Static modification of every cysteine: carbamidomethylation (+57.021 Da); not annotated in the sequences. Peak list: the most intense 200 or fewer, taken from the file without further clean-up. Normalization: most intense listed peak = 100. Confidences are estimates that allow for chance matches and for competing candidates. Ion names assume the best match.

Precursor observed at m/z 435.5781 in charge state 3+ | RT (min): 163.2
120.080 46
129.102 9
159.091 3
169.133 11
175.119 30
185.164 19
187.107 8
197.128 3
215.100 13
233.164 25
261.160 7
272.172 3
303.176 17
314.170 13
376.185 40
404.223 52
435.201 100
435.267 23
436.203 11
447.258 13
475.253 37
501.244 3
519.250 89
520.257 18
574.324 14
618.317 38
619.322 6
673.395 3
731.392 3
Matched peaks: immonium F 120.08, y1 175.12, internal DV-CO 187.11, internal DV 215.10, a2 233.16, b2 261.16, y3 303.18, internal DVV 314.17, b3 376.19, y4 404.22, a4 447.26, b4 475.25, y5-H2O 501.24, y5 519.25, y5 13C 520.26, b5 574.32, y6 618.32, y6 13C 619.32
Proposed peptide: FIDVVIVDTAGR (confidence 0.99)
PTMs: none; Formula: C59H97N15O18; Share of listed intensity explained: 71%; Cleavages seen: 9 of 11; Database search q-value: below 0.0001; From protein: Signal recognition particle protein (ffh, Q88MV7); Taxon: Pseudomonas putida; Neutral mass: 1303.712 Da

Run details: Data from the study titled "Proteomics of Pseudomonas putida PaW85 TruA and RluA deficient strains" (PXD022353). Sample from Pseudomonas putida KT2440. Sample conditions: strain: PaW85 (KT2440 isogenic); material: whole cells; genotype: rluA deletion; medium: M9 glucose + casamino acids; time: mid-log phase. Protease: trypsin. The mass spectrometer was LTQ Orbitrap XL.